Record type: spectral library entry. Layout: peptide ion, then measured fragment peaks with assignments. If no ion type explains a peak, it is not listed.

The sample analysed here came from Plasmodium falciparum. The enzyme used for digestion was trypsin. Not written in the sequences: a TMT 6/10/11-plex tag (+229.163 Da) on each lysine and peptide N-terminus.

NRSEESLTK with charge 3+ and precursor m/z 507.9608
102.055=29 (E immonium)
112.087=6 (R-NH3 immonium)
230.170=82 (intact tag)
239.165=6 (y2++)
250.661=14 (b2++)
285.663=5 (b3-NH3++)
294.176=6 (b3++)
344.213=7 (b1)
358.697=29 (b4++)
376.275=51 (y1)
423.219=39 (b5++)
457.728=7 (b6-H2O++)
466.735=27 (b6++)
477.323=100 (y2)
483.287=13 (b2-NH3)
501.956=22 (prec-H2O+++)
523.277=15 (b7++)
564.794=6 (b8-H2O++)
570.319=17 (b3-NH3)
573.801=11 (b8++)
590.407=28 (y3)
659.426=10 (y4-H2O)
677.438=35 (y4)
699.361=29 (b4-NH3)
716.387=5 (b4)
806.481=13 (y5)
828.403=18 (b5-NH3)
845.428=6 (b5)
915.435=21 (b6-NH3)
932.461=8 (b6)
1017.550=11 (a7)
1022.550=7 (y7)
1045.547=6 (b7)
Conf.: high, 99%

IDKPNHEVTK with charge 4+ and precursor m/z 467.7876
102.055=16 (E immonium)
110.071=91 (H immonium)
173.128=1 (internal VT-CO)
183.113=4 (internal VT-H2O)
201.123=5 (internal VT)
212.103=2 (internal PN)
230.170=32 (intact tag)
239.114=2 (internal HE-CO)
239.165=2 (y2++)
249.098=1 (internal HE-H2O)
267.108=3 (internal HE)
343.254=3 (b1)
376.275=23 (y1)
388.569=12 (b6+++)
408.273=23 (b3++)
421.750=2 (y5++)
431.583=10 (b7+++)
456.800=2 (b4++)
458.280=11 (b2)
459.312=2 (y2-H2O)
463.282=3 (prec-H2O++++)
463.532=3 (prec-NH3++++)
477.323=44 (y2)
513.820=100 (b5++)
558.381=1 (y3-H2O)
573.343=1 (b6-H2O++)
573.837=9 (b6-NH3++)
576.391=29 (y3)
582.350=16 (b6++)
646.871=3 (b7++)
687.422=4 (y4-H2O)
705.433=10 (y4)
Conf.: high, 99%